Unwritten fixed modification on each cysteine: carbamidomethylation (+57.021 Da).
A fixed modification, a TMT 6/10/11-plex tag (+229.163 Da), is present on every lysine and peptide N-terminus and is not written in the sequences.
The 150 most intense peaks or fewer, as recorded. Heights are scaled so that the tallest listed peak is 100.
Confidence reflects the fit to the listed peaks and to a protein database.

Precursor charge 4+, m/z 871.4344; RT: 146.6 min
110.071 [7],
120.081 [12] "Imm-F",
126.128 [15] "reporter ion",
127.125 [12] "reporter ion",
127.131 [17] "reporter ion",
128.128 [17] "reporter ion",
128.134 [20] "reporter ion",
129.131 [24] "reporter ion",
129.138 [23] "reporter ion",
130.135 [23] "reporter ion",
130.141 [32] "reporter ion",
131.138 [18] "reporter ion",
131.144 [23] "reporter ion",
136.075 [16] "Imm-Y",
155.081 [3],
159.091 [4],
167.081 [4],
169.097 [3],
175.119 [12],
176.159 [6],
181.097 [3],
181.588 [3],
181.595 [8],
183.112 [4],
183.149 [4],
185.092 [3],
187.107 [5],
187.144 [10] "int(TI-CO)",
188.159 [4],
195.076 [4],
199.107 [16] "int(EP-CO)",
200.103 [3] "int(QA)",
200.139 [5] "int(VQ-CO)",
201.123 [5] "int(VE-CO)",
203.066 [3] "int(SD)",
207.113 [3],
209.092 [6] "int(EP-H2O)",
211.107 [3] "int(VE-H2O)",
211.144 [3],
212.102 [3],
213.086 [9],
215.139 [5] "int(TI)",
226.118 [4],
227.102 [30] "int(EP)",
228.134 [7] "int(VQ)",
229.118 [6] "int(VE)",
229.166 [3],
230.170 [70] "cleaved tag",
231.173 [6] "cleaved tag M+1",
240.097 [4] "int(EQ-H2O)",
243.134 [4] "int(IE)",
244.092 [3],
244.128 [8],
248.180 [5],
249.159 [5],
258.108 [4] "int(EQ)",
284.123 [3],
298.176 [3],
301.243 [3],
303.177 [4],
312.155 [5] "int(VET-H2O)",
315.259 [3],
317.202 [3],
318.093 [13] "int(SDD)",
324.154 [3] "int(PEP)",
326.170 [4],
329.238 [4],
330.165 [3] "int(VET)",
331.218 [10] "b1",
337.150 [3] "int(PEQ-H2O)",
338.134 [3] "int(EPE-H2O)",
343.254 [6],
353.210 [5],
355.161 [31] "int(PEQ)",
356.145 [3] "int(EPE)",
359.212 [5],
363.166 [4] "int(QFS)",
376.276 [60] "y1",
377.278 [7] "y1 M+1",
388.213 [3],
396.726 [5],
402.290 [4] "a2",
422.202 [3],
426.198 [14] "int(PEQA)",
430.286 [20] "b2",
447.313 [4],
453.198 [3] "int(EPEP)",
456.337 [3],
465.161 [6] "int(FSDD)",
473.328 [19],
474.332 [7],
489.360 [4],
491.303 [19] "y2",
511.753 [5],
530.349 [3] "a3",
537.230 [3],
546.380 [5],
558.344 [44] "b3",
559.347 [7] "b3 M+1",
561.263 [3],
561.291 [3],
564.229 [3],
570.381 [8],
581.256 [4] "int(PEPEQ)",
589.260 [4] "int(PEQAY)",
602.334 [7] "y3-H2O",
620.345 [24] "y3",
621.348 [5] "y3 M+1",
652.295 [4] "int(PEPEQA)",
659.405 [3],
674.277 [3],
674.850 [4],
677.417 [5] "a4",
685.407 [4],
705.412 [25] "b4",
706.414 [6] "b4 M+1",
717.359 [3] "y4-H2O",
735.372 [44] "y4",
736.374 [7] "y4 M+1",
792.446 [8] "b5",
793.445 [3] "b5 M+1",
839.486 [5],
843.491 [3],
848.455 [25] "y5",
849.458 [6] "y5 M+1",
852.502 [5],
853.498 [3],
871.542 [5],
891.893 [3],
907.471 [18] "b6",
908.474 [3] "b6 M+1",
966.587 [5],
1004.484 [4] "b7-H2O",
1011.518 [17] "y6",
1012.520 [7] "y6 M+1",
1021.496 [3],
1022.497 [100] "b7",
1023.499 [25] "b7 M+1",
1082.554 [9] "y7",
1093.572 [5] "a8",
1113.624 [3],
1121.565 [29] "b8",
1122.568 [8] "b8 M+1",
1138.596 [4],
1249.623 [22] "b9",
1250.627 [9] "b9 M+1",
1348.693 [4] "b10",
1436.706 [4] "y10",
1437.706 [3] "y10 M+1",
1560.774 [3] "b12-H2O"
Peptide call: TVQFSDDVQVETIEPEPEQAYIDEDK
Probability: 99%
Modified residues: only the fixed ones | Chemical formula: C147[13C]8H238N32[15N]2O56 | Monoisotopic mass: 3481.7030 Da | Explained intensity: 80% | Precursor neutral mass: 3481.708 Da

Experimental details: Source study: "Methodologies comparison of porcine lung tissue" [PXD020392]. Origin (species): Sus scrofa domesticus. Recorded for this sample: material: lung tissue; tmt mix: control and hydrogen sulfide inhalation lung samples; fraction: fraction 4. The protease used was trypsin. Tandem mass spectra were obtained on Orbitrap Fusion Lumos by means of HCD fragmentation.